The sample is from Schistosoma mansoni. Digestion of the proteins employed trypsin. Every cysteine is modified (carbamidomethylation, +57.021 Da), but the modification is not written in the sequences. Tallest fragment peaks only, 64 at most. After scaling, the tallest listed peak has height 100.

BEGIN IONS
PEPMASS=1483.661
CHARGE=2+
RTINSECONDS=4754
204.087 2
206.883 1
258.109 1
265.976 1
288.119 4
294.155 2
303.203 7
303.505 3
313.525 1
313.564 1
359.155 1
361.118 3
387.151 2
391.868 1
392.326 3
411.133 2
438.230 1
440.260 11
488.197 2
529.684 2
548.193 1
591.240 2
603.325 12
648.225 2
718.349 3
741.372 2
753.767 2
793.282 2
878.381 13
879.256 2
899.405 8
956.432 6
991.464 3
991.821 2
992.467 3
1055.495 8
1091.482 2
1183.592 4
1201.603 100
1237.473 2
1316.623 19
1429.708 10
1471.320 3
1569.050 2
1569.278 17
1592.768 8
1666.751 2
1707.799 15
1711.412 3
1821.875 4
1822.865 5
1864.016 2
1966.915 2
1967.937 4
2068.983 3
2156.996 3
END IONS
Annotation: 303.203 -> y(3) +GVK, 440.260 -> y(4) +H, 603.325 -> y(5) +Y, 718.349 -> y(6) +D, 878.381 -> y(7) +C, 991.464 -> y(8) +I, 1201.603 -> y(10) +PL, 1316.623 -> y(11) +D, 1429.708 -> y(12) +L, 1592.768 -> y(13) +Y, 1707.799 -> y(14) +D, 1967.937 -> y(16) +FI, 2068.983 -> y(17) +T, 288.119 -> b(3) +TGE, 359.155 -> b(4) +A, 488.197 -> b(5) +E, 648.225 -> b(6) +C, 1183.592 -> y(10)-H2O, 793.282 -> b(7)-H2O, 258.109 -> int. GEA, 294.155 -> int. HGV, 361.118 -> int. AEC, 387.151 -> int. GEAE, 411.133 -> int. CYS, 992.467 -> y(8) 13C
Peptide: TGEAECYSTFIDYLDPLICDYHGVK
Probability correct: 0.99
Mods: only the fixed ones
Calculated mass: 2965.3150 Da
Intensity explained: 71%
Bonds covered: 17 of 24
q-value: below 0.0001
Neutral mass: 2965.307 Da
Residues the ladder does not order: T1-E3, Y7-S8, F10-I11, P16-L17, G23-K25